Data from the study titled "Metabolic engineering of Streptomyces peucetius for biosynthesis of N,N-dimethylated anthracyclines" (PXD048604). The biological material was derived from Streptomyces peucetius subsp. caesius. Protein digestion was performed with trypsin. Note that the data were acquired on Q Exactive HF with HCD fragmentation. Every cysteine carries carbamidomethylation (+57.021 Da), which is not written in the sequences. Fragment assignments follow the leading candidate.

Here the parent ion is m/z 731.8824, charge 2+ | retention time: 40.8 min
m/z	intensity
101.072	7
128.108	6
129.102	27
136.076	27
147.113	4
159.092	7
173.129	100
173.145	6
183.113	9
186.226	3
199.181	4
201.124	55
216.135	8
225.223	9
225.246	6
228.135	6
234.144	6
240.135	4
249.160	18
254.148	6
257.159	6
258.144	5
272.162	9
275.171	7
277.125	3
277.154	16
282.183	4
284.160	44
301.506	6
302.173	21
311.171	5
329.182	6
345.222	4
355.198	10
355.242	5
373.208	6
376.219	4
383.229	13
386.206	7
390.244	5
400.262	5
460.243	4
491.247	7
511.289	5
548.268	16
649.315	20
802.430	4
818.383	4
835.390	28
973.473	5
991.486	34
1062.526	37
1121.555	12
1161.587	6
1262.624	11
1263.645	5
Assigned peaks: 101.072 is Q immonium, 129.102 is y1-H2O, 147.113 is y1, 159.092 is W immonium, 173.129 is a2, 183.113 is b2-H2O, 201.124 is b2, 228.135 is int. VAG, 254.148 is int. TVA-H2O, 257.159 is y2-H2O, 258.144 is y2-NH3, 272.162 is int. TVA, 275.171 is y2, 284.160 is b3-H2O, 302.173 is b3, 329.182 is int. TVAG, 383.229 is b4-H2O, 386.206 is y3-H2O, 491.247 is y4, 511.289 is b6-H2O, 548.268 is y5, 649.315 is y6, 835.390 is y7, 973.473 is y9-H2O, 991.486 is y9, 1062.526 is y10, 1161.587 is y11, 1262.624 is y12
Top candidate: TVTVAGVWTGSEQK
Reliability: secure, 99%
Monoisotopic mass: 1461.7464 Da
Precursor error: +2.7 ppm
Intensity explained: 72%
Backbone bonds with an ion: 10 of 13
Protein match: ABC transporter substrate-binding protein (OGH68_29310, A0ABY6IDS2)